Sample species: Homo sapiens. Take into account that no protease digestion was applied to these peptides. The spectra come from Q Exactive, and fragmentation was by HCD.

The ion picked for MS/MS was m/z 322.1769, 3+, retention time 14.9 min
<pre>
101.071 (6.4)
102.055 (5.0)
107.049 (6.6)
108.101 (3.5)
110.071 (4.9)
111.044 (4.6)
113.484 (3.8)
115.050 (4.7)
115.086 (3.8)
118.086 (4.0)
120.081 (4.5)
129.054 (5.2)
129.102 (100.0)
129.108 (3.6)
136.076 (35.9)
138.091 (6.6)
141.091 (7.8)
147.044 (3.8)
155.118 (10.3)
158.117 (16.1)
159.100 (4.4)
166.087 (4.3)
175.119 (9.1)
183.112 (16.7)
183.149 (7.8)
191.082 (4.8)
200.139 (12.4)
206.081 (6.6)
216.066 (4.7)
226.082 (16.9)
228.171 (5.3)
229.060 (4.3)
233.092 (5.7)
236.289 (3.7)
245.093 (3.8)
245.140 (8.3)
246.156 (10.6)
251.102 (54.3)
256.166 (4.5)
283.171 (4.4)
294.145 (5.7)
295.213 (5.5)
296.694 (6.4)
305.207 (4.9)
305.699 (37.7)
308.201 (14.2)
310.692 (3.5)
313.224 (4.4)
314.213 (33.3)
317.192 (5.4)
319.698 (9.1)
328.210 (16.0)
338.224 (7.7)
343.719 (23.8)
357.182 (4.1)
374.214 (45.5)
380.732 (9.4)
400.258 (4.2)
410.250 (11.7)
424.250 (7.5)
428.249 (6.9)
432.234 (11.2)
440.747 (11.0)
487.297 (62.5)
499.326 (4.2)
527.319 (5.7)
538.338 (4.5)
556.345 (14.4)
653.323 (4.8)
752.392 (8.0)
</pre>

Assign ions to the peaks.
y1 +R: 175.119
y2 +A: 246.156
y3 +A: 317.192
y3^2+: 159.100
y4 +G: 374.214
y5 +L: 487.297
y6^2+ +K: 308.201
y7^2+ +A: 343.719
a2: 251.102
int. AKL: 313.224
imm. Y: 136.076

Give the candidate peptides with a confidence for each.
DYAKLGAAR [0.99]

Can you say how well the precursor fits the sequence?
The computed m/z is 322.1785; the error is therefore -5.1 ppm.

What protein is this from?
Small subunit processome component 20 homolog (UTP20, O75691), residues 2165 to 2173.

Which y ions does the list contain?
y1, y2, y3, y4, y5, y6 and y7.